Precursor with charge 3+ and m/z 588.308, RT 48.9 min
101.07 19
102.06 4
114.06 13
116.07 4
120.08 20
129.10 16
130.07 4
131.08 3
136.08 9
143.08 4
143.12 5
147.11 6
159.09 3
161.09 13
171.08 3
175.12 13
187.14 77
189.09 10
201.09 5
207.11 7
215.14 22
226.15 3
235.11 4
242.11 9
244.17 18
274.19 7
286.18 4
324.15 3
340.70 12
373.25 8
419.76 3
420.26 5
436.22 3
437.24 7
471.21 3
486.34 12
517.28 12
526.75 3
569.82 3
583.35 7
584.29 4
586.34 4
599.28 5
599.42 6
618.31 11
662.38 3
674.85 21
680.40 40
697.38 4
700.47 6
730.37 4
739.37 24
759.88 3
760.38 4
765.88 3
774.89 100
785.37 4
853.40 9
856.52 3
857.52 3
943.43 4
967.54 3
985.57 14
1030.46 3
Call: TLAEISDRYGAPNLSR (probable)
Mods: none | Formula: C75H123N23O26 | Theoretical neutral mass: 1761.9010 Da | Intensity explained: 46% | Bonds covered: 6 of 15 | Source protein: DPY30 domain-containing protein 1 (DYDC1, Q8WWB3) | Stretches of unproven order: T1-L2, S6-D7, R8-S15
Interpreted peaks:
  774.89 y14++
  187.14 a2
  739.37 y13++
  215.14 b2
  674.85 y12++
  175.12 y1
  517.28 y9++
  618.31 y11++
  136.08 imm(Y)
  201.09 int(AE)
  286.18 b3
  102.06 imm(E)
  765.88 y14-H2O++

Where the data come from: This one is from Homo sapiens. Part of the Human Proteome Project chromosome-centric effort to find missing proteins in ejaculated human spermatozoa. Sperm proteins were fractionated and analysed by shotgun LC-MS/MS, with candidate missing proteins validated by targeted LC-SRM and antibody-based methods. The protease here was trypsin. The peptide ions were fragmented by HCD.